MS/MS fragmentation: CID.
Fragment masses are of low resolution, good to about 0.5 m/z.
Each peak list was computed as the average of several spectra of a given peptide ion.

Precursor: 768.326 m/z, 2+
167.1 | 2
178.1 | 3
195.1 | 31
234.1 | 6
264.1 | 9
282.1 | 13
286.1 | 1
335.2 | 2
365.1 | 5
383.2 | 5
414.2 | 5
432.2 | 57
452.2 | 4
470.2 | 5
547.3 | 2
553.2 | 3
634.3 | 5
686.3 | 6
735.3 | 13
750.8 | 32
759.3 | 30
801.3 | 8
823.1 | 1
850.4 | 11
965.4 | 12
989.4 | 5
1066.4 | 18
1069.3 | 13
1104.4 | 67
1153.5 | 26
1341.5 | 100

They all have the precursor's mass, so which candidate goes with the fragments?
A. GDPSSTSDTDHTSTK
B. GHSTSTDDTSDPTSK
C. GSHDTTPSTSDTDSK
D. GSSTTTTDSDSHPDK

Chosen: B (GHSTSTDDTSDPTSK).

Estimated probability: 99%
Peak assignments: 234.1 = y2, 335.2 = y3, 432.2 = y4, 547.3 = y5, 634.3 = y6, 735.3 = y7, 850.4 = y8, 965.4 = y9, 1066.4 = y10, 1153.5 = y11, 1341.5 = y13, 195.1 = b2, 282.1 = b3, 383.2 = b4, 470.2 = b5, 686.3 = b7, 801.3 = b8, 989.4 = b10, 1104.4 = b11, 414.2 = y4-H2O, 178.1 = b2-NH3, 264.1 = b3-H2O, 365.1 = b4-H2O, 452.2 = b5-H2O, 553.2 = b6-H2O, 167.1 = a2, 759.3 = precursor-H2O++